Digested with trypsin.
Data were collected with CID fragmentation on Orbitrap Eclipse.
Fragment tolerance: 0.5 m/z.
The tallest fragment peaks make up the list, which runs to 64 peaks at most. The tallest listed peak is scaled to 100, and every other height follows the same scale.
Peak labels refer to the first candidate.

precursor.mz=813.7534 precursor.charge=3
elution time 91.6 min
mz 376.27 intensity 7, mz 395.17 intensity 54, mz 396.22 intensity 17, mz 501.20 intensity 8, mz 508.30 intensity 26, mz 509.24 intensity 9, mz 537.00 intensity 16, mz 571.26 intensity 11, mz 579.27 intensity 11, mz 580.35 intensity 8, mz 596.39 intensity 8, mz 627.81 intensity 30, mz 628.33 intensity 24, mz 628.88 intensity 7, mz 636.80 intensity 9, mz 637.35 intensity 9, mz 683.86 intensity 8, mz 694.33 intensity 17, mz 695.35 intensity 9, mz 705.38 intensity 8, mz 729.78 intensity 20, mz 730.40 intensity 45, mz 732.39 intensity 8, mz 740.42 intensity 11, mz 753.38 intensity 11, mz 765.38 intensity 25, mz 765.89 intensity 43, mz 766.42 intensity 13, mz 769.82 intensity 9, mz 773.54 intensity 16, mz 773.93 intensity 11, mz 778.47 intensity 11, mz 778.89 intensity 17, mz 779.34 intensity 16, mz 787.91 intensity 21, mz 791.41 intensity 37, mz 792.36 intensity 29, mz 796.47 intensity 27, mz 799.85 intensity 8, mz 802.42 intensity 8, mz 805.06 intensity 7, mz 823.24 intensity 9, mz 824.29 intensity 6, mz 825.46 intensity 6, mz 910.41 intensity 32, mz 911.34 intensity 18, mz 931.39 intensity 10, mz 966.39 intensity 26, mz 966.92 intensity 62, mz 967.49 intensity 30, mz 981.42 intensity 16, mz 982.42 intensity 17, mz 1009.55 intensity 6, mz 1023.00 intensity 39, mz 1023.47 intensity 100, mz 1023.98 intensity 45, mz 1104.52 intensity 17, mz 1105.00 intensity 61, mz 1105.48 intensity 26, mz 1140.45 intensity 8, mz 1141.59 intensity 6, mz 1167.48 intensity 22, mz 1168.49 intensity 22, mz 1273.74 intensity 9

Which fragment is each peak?
395.17 y3+; 508.30 y4+; 579.27 y5+; 694.33 y6+; 823.24 y7+; 910.41 y8+; 981.42 y9+; 1167.48 y10+; 376.27 b1+; 791.41 b6+; 636.80 b11++; 729.78 b12++; 765.89 b13++; 966.92 b17++; 1023.47 b18++; 1105.00 b19++; 571.26 b10-H2O++; 627.81 b11-H2O++; 799.85 b14-H2O++; 396.22 y3+ isotope; 509.24 y4+ isotope; 695.35 y6+ isotope; 824.29 y7+ isotope; 911.34 y8+ isotope

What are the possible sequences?
[TMTpro]-ASAEGAPIASLWASEDAIYGR
Confidence: 0.99
Next best: none

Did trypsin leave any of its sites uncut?
Count: 0.

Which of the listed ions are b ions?
b1, b6, b11, b12, b13, b17, b18 and b19.

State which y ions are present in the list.
y3, y4, y5, y6, y7, y8, y9 and y10.